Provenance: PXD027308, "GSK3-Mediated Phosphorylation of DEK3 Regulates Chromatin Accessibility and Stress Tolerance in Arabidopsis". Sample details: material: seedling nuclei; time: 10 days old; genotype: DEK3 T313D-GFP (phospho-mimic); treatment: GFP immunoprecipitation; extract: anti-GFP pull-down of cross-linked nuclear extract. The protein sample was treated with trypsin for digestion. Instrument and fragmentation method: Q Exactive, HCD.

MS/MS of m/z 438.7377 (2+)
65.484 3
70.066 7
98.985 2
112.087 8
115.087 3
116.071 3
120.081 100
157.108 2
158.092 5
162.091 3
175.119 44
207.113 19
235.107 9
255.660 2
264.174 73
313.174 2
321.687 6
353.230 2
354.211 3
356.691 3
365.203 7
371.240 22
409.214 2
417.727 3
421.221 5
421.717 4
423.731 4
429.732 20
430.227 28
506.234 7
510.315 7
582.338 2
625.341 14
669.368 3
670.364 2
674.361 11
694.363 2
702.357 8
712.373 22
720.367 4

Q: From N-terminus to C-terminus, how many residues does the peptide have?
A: Residue count: 7.

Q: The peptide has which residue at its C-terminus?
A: Arginine (R).

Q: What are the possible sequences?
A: FSDRPVR (confident, 99%)

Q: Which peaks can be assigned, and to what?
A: 175.119 -> y1 | 371.240 -> y3 | 264.174 -> y4(2+) | 321.687 -> y5(2+) | 365.203 -> y6(2+) | 235.107 -> b2 | 506.234 -> b4 | 702.357 -> b6 | 157.108 -> y1-H2O | 158.092 -> y1-NH3 | 353.230 -> y3-H2O | 354.211 -> y3-NH3 | 510.315 -> y4-NH3 | 255.660 -> y4-NH3(2+) | 625.341 -> y5-NH3 | 313.174 -> y5-NH3(2+) | 712.373 -> y6-NH3 | 356.691 -> y6-NH3(2+) | 207.113 -> a2 | 674.361 -> a6 | 429.732 -> parent-H2O(2+) | 430.227 -> parent-NH3(2+) | 70.066 -> immonium P | 112.087 -> immonium R-NH3 | 120.081 -> immonium F

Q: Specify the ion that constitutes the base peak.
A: The ion immonium F gives the peak at m/z 120.081; it corresponds to the immonium ion of phenylalanine.

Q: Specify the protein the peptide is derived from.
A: DEK domain-containing chromatin-associated protein 3 (DEK3, Q9SUA1), residues 315 to 321; the same sequence is also encoded elsewhere (other genes: 9).

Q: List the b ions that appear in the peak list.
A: b2, b4 and b6.